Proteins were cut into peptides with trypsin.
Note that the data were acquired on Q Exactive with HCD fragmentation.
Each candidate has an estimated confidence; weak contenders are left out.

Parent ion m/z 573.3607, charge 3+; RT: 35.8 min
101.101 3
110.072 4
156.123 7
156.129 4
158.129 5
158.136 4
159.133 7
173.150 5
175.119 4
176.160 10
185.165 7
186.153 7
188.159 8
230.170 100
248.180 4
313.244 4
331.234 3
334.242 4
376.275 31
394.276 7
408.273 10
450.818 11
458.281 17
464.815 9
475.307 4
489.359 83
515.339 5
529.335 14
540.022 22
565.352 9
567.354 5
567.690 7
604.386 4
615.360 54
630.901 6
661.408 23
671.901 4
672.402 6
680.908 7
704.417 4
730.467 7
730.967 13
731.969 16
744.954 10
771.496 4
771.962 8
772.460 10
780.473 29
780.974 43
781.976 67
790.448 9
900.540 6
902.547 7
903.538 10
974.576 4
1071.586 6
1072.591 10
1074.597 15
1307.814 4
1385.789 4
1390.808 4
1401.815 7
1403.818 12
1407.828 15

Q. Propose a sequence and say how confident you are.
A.
- (+229.16)-K(+100.02)K(+229.16)LEGDLK(+229.16) [very likely, 90%]

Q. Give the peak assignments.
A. {"230.170": "tag ion", "489.359": "y2", "615.360": "b6²⁺", "376.275": "y1", "661.408": "y4", "458.281": "b1", "529.335": "b4²⁺", "903.538": "y6", "408.273": "b2²⁺", "464.815": "b3²⁺", "790.448": "y5", "567.690": "prec-NH3³⁺", "672.402": "b7²⁺ 13C", "630.901": "y7²⁺", "567.354": "prec-H2O³⁺", "671.901": "b7²⁺", "604.386": "y3"}

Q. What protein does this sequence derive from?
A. Myosin-11 (Myh11, O08638), residues 1620 to 1627.